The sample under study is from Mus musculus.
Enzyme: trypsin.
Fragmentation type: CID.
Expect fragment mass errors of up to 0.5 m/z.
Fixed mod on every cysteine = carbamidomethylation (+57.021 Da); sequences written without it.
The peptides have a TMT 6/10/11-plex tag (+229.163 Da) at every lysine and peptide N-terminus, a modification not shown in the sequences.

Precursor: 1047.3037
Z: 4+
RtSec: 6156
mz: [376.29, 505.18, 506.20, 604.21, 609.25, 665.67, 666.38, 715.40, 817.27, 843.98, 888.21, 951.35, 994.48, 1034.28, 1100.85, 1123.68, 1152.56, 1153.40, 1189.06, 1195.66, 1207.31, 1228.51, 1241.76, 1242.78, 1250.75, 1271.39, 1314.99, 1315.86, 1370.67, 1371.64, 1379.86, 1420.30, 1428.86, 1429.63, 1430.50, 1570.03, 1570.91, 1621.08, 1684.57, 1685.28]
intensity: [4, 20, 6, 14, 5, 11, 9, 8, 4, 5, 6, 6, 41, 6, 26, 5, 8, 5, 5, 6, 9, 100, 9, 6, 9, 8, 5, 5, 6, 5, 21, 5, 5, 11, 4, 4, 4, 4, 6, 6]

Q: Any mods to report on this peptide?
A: Modifications to report: none.

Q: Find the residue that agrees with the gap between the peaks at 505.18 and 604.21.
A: They sit 99.03 apart, and that matches valine (V) (residue mass 99.07).

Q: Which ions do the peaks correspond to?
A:
y1 +K	376.29
y2 +E	505.18
y3 +V	604.21
y17++	1100.85
y19++ +NV	1207.31
y23++	1428.86
y28++	1685.28
b5	817.27
b10++	665.67
b11 +V	1429.63
b26++	1570.03
b28++ +TQ	1684.57
b16++ or y15++	994.48
b21-H2O++ or y20-H2O++	1241.76
y20++ or b21++	1250.75
y2 13C	506.20
b11 13C	1430.50

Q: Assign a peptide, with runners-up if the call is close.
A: LQSQMSGQQLVEQSNVVLSTLWESHVTQSQVEK (99%)

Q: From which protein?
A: Bifunctional coenzyme A synthase (Coasy, Q9DBL7), residues 514 to 546.